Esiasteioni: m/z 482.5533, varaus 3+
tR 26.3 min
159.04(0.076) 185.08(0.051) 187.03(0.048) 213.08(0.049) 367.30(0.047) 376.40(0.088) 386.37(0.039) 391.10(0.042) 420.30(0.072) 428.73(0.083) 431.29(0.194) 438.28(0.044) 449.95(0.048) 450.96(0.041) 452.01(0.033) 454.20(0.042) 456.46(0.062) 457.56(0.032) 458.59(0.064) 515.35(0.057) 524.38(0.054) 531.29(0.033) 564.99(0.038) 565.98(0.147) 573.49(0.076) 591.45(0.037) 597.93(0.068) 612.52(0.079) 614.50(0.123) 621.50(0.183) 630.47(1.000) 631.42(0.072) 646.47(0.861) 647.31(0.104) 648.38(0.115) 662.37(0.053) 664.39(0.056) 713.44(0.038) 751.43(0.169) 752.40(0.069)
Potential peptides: {"GPPM[+15.9949]MGAGYGHGAAR": "favoured, 75%", "GPPMM[+15.9949]GAGYGHGAAR": "outside chance, 15%"}
Neutral mass: 1444.638 Da
Identified fragments under the best match: 524.38 y11^2+ | 597.93 y12^2+ | 646.47 y13^2+

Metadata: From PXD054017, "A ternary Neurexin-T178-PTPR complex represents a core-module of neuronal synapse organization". Species listed for the study: Mus musculus and Rattus norvegicus. Experimental condition: material: brain membrane fraction; treatment: affinity purification with anti-NRX1-3; method: Orbitrap Elite, CID top10. Protease for the digest: trypsin. Fragment ions were generated by CID. The fragment scans are low resolution (about ±0.5 m/z).